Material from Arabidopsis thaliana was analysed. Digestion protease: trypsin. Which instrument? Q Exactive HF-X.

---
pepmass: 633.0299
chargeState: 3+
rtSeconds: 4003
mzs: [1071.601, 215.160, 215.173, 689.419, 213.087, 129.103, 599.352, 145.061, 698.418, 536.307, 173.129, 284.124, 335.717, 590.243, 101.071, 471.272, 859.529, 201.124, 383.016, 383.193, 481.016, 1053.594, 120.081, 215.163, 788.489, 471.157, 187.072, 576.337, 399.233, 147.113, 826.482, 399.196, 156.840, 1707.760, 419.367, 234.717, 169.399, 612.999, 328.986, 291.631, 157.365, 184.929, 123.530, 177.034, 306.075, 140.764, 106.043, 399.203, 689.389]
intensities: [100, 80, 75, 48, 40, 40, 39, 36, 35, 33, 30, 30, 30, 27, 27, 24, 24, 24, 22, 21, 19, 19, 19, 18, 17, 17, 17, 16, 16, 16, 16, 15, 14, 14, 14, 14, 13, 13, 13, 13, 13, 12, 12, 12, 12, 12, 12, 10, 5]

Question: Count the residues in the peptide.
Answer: The peptide is 18 residues long.

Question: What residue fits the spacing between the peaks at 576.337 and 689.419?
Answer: Observed 113.082, residue mass 113.084, matched to leucine or isoleucine (L/I).

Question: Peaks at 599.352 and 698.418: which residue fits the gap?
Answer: The residue matching the gap of 99.066 is valine (V), residue mass 99.068.

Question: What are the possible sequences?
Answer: VTVKGNVQPDAVLQTVTK
Chance of being right: 99%

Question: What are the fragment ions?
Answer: 1071.60: y10; 689.42: y6; 129.10: y1-H2O; 599.35: b6; 698.42: b7; 536.31: y10++; 173.13: a2; 284.12: internal-PDA; 101.07: immonium Q; 859.53: y8; 201.12: b2; 383.19: internal-PDAV; 1053.59: y10-H2O; 788.49: y7; 576.34: y5; 399.23: internal-VKGN; 147.11: y1; 826.48: b8; 399.20: internal-GNVQ

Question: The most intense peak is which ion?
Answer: Assignment for m/z 1071.601: y10, i.e. the last 10 residues (PDAVLQTVTK), charge 1+.

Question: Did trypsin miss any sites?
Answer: The missed-cleavage count is 1, with no cut after K4.

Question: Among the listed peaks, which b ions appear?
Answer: b2, b6, b7 and b8.